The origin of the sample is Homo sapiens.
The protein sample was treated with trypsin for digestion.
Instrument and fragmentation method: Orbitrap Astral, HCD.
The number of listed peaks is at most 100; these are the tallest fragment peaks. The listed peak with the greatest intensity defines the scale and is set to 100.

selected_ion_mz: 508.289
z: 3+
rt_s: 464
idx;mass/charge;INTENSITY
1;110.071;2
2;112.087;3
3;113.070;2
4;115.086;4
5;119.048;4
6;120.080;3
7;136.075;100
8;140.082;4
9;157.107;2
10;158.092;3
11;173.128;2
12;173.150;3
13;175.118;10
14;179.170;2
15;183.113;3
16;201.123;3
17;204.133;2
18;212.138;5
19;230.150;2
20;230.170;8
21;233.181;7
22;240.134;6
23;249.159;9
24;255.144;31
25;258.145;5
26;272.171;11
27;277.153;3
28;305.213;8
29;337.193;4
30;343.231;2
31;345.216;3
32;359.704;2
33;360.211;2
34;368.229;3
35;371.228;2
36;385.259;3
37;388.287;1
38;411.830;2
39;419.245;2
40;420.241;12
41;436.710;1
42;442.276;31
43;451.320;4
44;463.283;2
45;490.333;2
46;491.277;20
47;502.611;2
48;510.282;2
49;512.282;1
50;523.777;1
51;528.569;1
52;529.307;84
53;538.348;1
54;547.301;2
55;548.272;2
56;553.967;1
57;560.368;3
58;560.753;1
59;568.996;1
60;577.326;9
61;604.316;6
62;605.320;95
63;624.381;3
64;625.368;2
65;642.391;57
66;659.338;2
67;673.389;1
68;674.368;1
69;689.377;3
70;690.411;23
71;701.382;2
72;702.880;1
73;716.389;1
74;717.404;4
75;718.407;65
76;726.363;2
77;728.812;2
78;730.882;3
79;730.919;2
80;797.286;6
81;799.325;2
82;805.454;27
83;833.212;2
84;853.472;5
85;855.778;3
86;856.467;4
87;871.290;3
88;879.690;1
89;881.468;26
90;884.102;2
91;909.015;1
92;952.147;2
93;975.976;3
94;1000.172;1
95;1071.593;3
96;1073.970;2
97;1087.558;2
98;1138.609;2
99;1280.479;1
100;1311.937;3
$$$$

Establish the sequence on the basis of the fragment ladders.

The precursor ion (m/z 508.289, charge 3+) has a neutral mass of 1521.845 Da.

y ladder as read from the C-terminus, with water plus a proton (19.018) as the base:
y1 175.118: +156.100 = R
y2 272.171: +97.053 = P
y3 385.259: +113.088 = L/I
y4 442.276: +57.017 = G
y5 529.307: +87.031 = S
y6 642.391: +113.084 = L/I
y7 805.454: +163.063 = Y
Gap between the last y ion and the whole peptide (MH+): 717.40 = residues not identified by this step

From a start of one proton (1.007), the b ions read from the N-terminal end:
b1 420.241: +419.234 = D with the terminal +304.21
b2 491.277: +71.036 = A
b3 605.320: +114.043 = N
b4 718.407: +113.087 = L/I
b5 881.468: +163.061 = Y
b(n) 1138.609: +257.141 = perhaps R + T (order unknown)
Last b ion to MH+ minus water: 366.23 = residues not identified by this step

For the matched peptide, (+304.21)-DANLYISGLPR, the calculated mass is 1521.848 Da. The mass differences alone cannot distinguish L from I.

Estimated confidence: 99%
Matched peaks: 175.118 (y1) | 272.171 (y2) | 385.259 (y3) | 442.276 (y4) | 529.307 (y5) | 642.391 (y6) | 805.454 (y7) | 420.241 (b1) | 491.277 (b2) | 605.320 (b3) | 718.407 (b4) | 881.468 (b5) | 1138.609 (b8) | 157.107 (y1-18) | 158.092 (y1-17) | 255.144 (y2-17) | 368.229 (y3-17) | 512.282 (y5-17) | 624.381 (y6-18) | 625.368 (y6-17) | 701.382 (b4-17) | 463.283 (a2) | 577.326 (a3) | 690.411 (a4) | 853.472 (a5) | 502.611 (parent-17^3) | 173.128 (int(IS-28)) | 183.113 (int(IS-18)) | 201.123 (int(IS)) | 240.134 (int(ISG-18)) | 249.159 (int(LY-28)) | 258.145 (int(ISG)) | 277.153 (int(LY)) | 371.228 (int(ISGL)) | 112.087 (imm. R-17) | 136.075 (imm. Y) | 305.213 (intact tag)